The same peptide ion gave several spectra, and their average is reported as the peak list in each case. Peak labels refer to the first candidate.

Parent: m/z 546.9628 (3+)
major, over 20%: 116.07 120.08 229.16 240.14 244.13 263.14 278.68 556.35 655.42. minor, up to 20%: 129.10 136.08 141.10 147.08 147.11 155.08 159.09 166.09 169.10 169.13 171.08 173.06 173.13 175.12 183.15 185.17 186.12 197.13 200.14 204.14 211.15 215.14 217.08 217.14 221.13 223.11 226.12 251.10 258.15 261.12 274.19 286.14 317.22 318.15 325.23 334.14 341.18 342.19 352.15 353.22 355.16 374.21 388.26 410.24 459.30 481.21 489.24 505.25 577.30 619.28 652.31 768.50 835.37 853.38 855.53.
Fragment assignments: 120.08 is immonium F | 129.10 is y1-H2O | 136.08 is immonium Y | 141.10 is int PA-CO | 147.11 is y1 | 169.10 is int PA | 169.13 is int VP-CO | 173.06 is b2 | 186.12 is y2-H2O | 197.13 is int VP | 204.14 is y2 | 223.11 is int SY-CO | 240.14 is int PAA | 251.10 is int SY | 258.15 is a3 | 278.68 is y6²⁺ | 286.14 is b3 | 317.22 is y3 | 334.14 is int SYT-H2O | 352.15 is int SYT | 353.22 is int PAAL | 355.16 is b4-H2O | 388.26 is y4 | 410.24 is int PAALG | 459.30 is y5 | 556.35 is y6 | 619.28 is b6-H2O | 655.42 is y7 | 768.50 is y8 | 853.38 is b8-H2O | 855.53 is y9
Top candidate: DGISYTFSIVPAALGK
Match confidence: high
Modifications: none
Chemical formula: C76H119N17O23
Bonds covered: 11 of 15
From protein: PFL-like enzyme TdcE (tdcE, P42632)
Order not shown by the fragments: D1-G2, S4-F7

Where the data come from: The sample under study is from Escherichia coli. The spectra were recorded with HCD fragmentation.